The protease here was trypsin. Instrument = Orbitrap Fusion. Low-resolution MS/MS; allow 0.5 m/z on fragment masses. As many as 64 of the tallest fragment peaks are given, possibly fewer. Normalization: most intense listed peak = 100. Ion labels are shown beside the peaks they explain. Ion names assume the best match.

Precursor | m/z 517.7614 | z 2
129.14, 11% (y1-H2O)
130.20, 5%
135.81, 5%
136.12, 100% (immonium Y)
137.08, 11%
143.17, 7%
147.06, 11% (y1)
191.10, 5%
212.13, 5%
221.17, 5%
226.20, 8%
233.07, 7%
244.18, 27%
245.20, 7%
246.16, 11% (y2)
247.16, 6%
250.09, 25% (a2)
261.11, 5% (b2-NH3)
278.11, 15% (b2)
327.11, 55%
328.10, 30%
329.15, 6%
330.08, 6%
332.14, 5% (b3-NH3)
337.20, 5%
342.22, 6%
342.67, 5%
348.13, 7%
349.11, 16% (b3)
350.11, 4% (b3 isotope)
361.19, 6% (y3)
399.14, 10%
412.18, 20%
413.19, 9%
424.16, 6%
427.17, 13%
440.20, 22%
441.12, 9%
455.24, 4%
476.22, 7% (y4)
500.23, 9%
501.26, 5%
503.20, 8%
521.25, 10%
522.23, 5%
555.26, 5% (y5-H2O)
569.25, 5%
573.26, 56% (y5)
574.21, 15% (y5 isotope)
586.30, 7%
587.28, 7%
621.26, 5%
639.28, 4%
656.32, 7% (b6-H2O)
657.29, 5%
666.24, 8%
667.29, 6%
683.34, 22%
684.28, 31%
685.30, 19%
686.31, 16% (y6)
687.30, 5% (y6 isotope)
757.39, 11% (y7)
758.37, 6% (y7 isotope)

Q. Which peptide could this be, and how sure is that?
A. NYAIPDDVK 99%

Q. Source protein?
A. ATPase associated with various cellular activities, AAA_3 (Tery_1862, Q114F6), residues 261 to 269.